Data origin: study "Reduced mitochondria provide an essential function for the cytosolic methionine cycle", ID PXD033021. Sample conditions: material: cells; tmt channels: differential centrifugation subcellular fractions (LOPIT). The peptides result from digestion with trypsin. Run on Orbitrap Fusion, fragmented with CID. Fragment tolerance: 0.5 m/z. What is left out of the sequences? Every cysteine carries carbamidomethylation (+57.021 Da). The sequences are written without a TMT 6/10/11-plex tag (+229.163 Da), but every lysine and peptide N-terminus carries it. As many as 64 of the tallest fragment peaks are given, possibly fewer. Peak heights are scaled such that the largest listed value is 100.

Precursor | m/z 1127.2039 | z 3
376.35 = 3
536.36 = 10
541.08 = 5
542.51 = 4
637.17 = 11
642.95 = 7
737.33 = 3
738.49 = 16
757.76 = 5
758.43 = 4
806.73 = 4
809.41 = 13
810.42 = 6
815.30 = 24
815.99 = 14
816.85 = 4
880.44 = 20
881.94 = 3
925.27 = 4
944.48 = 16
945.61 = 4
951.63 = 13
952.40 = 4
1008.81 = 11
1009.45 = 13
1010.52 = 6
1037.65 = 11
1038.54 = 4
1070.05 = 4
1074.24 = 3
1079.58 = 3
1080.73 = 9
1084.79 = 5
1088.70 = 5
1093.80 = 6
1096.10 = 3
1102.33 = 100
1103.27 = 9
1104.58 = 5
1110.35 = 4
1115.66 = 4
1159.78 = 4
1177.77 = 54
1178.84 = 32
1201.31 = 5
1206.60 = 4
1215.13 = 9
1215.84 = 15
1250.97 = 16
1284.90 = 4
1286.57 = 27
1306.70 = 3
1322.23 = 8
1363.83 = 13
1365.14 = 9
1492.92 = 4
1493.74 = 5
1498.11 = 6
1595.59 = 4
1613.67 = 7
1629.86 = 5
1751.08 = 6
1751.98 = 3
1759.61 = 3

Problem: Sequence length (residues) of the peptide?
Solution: Its length is 28 residues.

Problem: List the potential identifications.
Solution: {"RPTFGPGAAAETEDEEEGEPEAAATTCK": "99%"}

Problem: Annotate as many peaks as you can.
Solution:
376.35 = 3 y(1)
536.36 = 10 y(2)
541.08 = 5 y(8)^2+
542.51 = 4 ?
637.17 = 11 y(3)
642.95 = 7 b(11)^2+
737.33 = 3 ?
738.49 = 16 y(4)
757.76 = 5 ?
758.43 = 4 ?
806.73 = 4 ?
809.41 = 13 y(5)
810.42 = 6 y(5) iso1
815.30 = 24 b(14)^2+
815.99 = 14 ?
816.85 = 4 ?
880.44 = 20 ?
881.94 = 3 ?
925.27 = 4 ?
944.48 = 16 b(16)^2+
945.61 = 4 ?
951.63 = 13 y(7)
952.40 = 4 ?
1008.81 = 11 ?
1009.45 = 13 b(17)^2+
1010.52 = 6 ?
1037.65 = 11 b(18)^2+
1038.54 = 4 ?
1070.05 = 4 ?
1074.24 = 3 ?
1079.58 = 3 ?
1080.73 = 9 y(8)
1084.79 = 5 b(9)
1088.70 = 5 ?
1093.80 = 6 ?
1096.10 = 3 ?
1102.33 = 100 b(19)^2+
1103.27 = 9 ?
1104.58 = 5 ?
1110.35 = 4 ?
1115.66 = 4 ?
1159.78 = 4 y(9)-H2O
1177.77 = 54 y(9)
1178.84 = 32 y(9) iso1
1201.31 = 5 ?
1206.60 = 4 ?
1215.13 = 9 b(21)^2+
1215.84 = 15 ?
1250.97 = 16 b(22)^2+
1284.90 = 4 b(11)
1286.57 = 27 b(23)^2+
1306.70 = 3 y(10)
1322.23 = 8 ?
1363.83 = 13 y(11)
1365.14 = 9 ?
1492.92 = 4 y(12)
1493.74 = 5 b(27)-H2O^2+
1498.11 = 6 ?
1595.59 = 4 ?
1613.67 = 7 ?
1629.86 = 5 b(14)
1751.08 = 6 y(14)
1751.98 = 3 y(14) iso1
1759.61 = 3 ?

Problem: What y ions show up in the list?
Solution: y1, y2, y3, y4, y5, y7, y8, y9, y10, y11, y12 and y14.

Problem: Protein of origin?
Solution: Translation initiation factor eIF2B subunit epsilon (PAPYR_7385, A0ABQ8UH58), residues 492 to 519.

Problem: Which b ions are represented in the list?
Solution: b9, b11, b14, b16, b17, b18, b19, b21, b22 and b23.

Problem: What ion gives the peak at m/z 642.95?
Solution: The m/z 642.95 peak is b(11)^2+, meaning the first 11 residues (RPTFGPGAAAE), charge 2+.